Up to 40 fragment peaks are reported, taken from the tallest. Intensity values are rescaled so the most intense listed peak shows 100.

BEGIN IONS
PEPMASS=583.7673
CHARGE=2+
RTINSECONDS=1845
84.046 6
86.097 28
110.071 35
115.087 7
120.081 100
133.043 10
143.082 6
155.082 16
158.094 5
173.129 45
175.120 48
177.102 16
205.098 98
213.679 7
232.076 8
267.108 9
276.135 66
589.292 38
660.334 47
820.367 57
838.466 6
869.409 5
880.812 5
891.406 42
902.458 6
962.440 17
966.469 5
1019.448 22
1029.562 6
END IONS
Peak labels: {"175.120": "y1 +R", "589.292": "y5", "660.334": "y6 +A", "820.367": "y7 +C[+57.0215]", "891.406": "y8 +A", "962.440": "y9 +A", "205.098": "b2 +FG", "276.135": "b3 +A", "158.094": "y1-NH3", "177.102": "a2", "115.087": "internal AA-CO", "143.082": "internal AA", "232.076": "internal AC[+57.0215]", "84.046": "imm. E-H2O", "86.097": "imm. L/I", "120.081": "imm. F", "133.043": "imm. C(cam)"}
Match: FGAAC[+57.0215]AGELDR
Probability correct: 99%
Molecular formula: C48H75N15O17S
Calculated monoisotopic mass: 1165.5186 Da
Backbone bonds with an ion: 6 of 10
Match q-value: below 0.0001

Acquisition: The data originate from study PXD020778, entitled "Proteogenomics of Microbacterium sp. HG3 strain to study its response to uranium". Species of origin: Microbacterium sp. The digestion used trypsin. Analysis was carried out on Q Exactive HF.